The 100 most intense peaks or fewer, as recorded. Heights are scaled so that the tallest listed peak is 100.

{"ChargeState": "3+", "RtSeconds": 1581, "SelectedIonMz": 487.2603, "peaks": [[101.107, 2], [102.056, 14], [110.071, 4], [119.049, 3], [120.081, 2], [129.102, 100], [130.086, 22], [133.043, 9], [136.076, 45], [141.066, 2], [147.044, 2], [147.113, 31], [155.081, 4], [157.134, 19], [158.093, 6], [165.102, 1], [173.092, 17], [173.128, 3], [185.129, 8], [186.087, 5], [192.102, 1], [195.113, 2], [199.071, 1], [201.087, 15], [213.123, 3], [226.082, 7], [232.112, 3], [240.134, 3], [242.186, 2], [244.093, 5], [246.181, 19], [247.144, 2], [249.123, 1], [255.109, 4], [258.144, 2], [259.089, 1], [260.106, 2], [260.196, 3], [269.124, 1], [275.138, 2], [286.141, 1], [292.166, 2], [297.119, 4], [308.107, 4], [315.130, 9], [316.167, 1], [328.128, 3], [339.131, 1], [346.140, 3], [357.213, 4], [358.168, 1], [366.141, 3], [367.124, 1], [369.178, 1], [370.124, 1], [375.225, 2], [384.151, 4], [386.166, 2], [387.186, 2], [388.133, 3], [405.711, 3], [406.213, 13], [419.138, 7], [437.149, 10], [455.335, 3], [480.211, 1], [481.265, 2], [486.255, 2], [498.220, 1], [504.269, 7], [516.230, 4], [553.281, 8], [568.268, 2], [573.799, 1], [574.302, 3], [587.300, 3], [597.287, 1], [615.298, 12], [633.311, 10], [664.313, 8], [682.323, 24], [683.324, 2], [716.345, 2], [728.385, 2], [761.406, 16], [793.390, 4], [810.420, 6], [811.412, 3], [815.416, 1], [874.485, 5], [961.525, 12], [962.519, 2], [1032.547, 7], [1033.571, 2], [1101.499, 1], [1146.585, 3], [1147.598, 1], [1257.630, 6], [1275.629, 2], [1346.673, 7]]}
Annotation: 147.113 -> y1 | 246.181 -> y2 | 375.225 -> y3 | 504.269 -> y4 | 633.311 -> y5 | 761.406 -> y6 | 874.485 -> y7 | 961.525 -> y8 | 481.265 -> y8(2+) | 1032.547 -> y9 | 1146.585 -> y10 | 573.799 -> y10(2+) | 1275.629 -> y11 | 1346.673 -> y12 | 185.129 -> b2 | 129.102 -> y1-18 | 130.086 -> y1-17 | 357.213 -> y3-18 | 486.255 -> y4-18 | 615.298 -> y5-18 | 1257.630 -> y11-18 | 568.268 -> b6-18 | 810.420 -> b8-17 | 157.134 -> a2 | 297.119 -> int(AEN-18) | 315.130 -> int(AEN) | 369.178 -> int(KEE-18) | 370.124 -> int(EEE-18) | 386.166 -> int(AENA) | 387.186 -> int(KEE) | 388.133 -> int(EEE) | 516.230 -> int(KEEE) | 101.107 -> immonium K | 102.056 -> immonium E | 1147.598 -> y10+i
Interpretation: IAENASIKEEEVK
Probability correct: 99%
Mods: none; Formula: C62H106N16O24; Calculated monoisotopic mass: 1458.7566 Da; Precursor mass error: +1.7 ppm; Share of listed intensity explained: 54%; Backbone bonds with an ion: 12 of 12; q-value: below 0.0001; From protein: Trigger factor (tig, A0AAE6M8H5); Stretches of unproven order: none

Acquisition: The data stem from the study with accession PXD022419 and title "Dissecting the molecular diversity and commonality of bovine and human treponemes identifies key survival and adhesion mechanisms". The sample: material: cell pellet. The digesting enzyme was trypsin. Instrument used: Q Exactive.